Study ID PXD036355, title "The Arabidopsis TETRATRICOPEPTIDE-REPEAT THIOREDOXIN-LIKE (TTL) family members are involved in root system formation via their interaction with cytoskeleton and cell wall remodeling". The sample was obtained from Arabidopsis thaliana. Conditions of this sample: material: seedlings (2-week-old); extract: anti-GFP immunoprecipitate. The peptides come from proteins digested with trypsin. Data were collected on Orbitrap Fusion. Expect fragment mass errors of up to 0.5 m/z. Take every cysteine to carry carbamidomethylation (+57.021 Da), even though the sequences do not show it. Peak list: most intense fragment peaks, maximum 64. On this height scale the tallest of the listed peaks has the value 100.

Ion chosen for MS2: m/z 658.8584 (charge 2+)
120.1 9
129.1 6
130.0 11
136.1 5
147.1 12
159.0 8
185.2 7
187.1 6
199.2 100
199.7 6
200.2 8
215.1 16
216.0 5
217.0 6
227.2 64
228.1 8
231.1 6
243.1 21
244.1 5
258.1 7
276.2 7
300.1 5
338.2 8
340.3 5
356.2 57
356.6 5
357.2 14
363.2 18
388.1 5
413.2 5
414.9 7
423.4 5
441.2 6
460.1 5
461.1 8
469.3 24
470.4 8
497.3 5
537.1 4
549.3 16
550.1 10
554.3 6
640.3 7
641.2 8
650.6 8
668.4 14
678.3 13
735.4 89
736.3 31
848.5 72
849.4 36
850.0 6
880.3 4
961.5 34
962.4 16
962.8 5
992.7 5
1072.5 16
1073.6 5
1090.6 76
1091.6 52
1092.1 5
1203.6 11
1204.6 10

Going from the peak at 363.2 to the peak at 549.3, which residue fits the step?
The observed gap, 186.1, agrees with the residue mass of tryptophan (W), 186.1.

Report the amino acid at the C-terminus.
K = lysine.

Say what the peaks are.
147.1  y1
276.2  y2
363.2  y3
549.3  y4
678.3  y5
735.4  y6
848.5  y7
961.5  y8
1090.6  y9
1203.6  y10
227.2  b2
356.2  b3
469.3  b4
129.1  y1-H2O
130.0  y1-NH3
258.1  y2-H2O
1072.5  y9-H2O
338.2  b3-H2O
199.2  a2
441.2  a4
159.0  imm W
470.4  b4 13C
736.3  y6 13C
849.4  y7 13C
962.4  y8 13C
1091.6  y9 13C
1204.6  y10 13C

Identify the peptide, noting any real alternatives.
LLELLGEWSEK - 99%

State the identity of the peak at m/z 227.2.
The ion b2 accounts for m/z 227.2: the first 2 residues (LL), charge 1+.

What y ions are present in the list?
y1, y2, y3, y4, y5, y6, y7, y8, y9 and y10.